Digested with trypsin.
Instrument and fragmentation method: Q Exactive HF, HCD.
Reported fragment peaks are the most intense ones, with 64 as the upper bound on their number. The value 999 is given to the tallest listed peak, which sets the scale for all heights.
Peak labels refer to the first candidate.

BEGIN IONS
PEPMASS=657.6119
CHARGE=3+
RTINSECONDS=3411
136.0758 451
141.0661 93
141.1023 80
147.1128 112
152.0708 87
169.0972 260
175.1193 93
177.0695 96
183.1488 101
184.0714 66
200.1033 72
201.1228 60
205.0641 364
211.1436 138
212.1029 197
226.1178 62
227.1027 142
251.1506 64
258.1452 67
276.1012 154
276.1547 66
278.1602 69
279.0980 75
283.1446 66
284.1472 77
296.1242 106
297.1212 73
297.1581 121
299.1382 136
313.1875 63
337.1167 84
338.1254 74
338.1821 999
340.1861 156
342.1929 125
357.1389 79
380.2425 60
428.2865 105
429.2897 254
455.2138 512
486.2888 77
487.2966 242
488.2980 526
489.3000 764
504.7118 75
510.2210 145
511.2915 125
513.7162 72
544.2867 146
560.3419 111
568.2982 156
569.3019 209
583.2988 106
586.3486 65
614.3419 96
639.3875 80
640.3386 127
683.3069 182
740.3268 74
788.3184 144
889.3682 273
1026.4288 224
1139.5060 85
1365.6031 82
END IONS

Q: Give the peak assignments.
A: 175.1193 -> y(1) +R | 338.1821 -> y(2) +Y | 788.3184 -> y(6) | 889.3682 -> y(7) +T | 1026.4288 -> y(8) +H | 513.7162 -> y(8)(2+) | 1139.5060 -> y(9) +L | 1365.6031 -> y(11) +PE | 683.3069 -> y(11)(2+) | 740.3268 -> y(12)(2+) +N | 205.0641 -> b(2) +M[Oxidation]G | 276.1012 -> b(3) +A | 504.7118 -> y(8)-H2O(2+) | 141.0661 -> b(2)-CH4SO | 212.1029 -> b(3)-CH4SO | 177.0695 -> a(2) | 340.1861 -> internal PEL | 136.0758 -> imm. Y

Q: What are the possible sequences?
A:
* M[Oxidation]GASENPELHTYDGDYR [99%]

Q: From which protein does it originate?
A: Probable NADH dehydrogenase [ubiquinone] 1 beta subcomplex subunit 2, mitochondrial (ndub-2, Q20412, Caenorhabditis elegans), residues 51 to 67.